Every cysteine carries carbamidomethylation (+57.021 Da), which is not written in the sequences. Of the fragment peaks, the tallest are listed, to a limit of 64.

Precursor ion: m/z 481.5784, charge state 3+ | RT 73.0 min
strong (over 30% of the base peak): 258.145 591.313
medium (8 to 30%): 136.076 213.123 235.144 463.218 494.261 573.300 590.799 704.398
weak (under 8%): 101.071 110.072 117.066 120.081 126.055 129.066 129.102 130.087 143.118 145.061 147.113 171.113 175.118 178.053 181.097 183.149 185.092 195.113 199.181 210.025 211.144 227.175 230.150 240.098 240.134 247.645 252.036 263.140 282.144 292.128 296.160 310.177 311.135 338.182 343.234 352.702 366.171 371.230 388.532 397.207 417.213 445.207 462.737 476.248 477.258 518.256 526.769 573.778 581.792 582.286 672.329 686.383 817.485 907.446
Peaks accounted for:
175.118: y1
338.182: y2
247.645: y3++
462.737: y7++
526.769: y8++
590.799: y9++
672.329: y10++
263.140: b2
477.258: y3-NH3
907.446: y7-NH3
518.256: y8-NH3++
581.792: y9-H2O++
582.286: y9-NH3++
235.144: a2
101.071: immonium Q
136.076: immonium Y
Best match: VYQQAMLDRYR, probability 99%
PTMs: none
Chemical formula: C63H99N19O18S
Precursor error: -0.2 ppm
Matched intensity: 21%
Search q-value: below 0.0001
From protein: Uncharacterized protein (LtaPh_2719700, A0A640KKQ5)
Precursor neutral mass: 1441.713 Da
Residues whose order the peaks leave open: A5-D8
Further peaks fit a co-eluting peptide: SGLLPPSYK, 2+, precursor 481.27. Ions: b2 145.061, y1 147.113, b3 258.145, y2 310.177, b4 371.230, y3 397.207, y4 494.261, y5 591.313, y6 704.398, y7 817.485

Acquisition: The study covers Leishmania tarentolae and Trypanosoma cruzi cruzi. Cleavage enzyme: trypsin. The peptide ions were fragmented by HCD; the mass spectrometer was Q Exactive.